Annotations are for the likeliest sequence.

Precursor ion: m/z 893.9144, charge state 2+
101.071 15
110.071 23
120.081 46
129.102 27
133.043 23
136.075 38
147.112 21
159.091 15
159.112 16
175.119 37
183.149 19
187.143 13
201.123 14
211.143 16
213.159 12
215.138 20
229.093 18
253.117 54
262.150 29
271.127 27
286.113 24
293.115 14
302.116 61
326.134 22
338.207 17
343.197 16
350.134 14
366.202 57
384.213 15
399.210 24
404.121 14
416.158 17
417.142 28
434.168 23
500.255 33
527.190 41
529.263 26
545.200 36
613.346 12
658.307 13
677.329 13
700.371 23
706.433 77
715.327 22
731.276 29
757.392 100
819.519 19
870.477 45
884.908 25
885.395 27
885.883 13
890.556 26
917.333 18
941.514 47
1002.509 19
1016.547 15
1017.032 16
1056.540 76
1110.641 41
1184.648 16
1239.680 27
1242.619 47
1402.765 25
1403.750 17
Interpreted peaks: 175.119 (y1), 262.150 (y2), 399.210 (y3), 500.255 (y4), 613.346 (y5), 700.371 (y6), 757.392 (y7), 870.477 (y8), 941.514 (y9), 1056.540 (y10), 1242.619 (y11), 302.116 (b2), 417.142 (b3), 545.200 (b4), 731.276 (b5), 677.329 (y12-17^2+), 527.190 (b4-18), 884.908 (p-18^2+), 885.395 (p-17^2+), 187.143 (internal LT-28), 201.123 (internal SL), 215.138 (internal LT), 404.121 (internal C(cam)DQ), 101.071 (immonium Q), 110.071 (immonium H), 133.043 (immonium C(cam)), 159.091 (immonium W)
Best hit: (fo)-IC(cam)DQWDALGSLTHSR (highly likely, 90%)
Mods: formylation on the N-terminus and carbamidomethylation on C2
Precursor error: +2.1 ppm
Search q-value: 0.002
Protein: Alpha-actinin-4 (ACTN4, O43707)
Taxon: Homo sapiens
Neutral mass: 1785.814 Da
Residues whose order the peaks leave open: I1-C2

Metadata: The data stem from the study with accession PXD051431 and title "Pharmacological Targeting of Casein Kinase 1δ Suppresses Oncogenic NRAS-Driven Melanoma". Sample: Homo sapiens. FLAG-S tandem affinity purification (anti-FLAG gel, 3xFLAG elution, S-protein agarose), on-bead reduction, alkylation, trypsin digestion, C18 desalting; EASY-nLC 1200 with Orbitrap mass spectrometer, MaxQuant search against human UniProt. Recorded for this sample: material: cells; treatment: bait: FLAG-S-USP46; extract: tandem affinity purification (anti-FLAG then S-protein). Peptides were generated by digestion with trypsin. MS instrument: Q Exactive | fragmentation: HCD.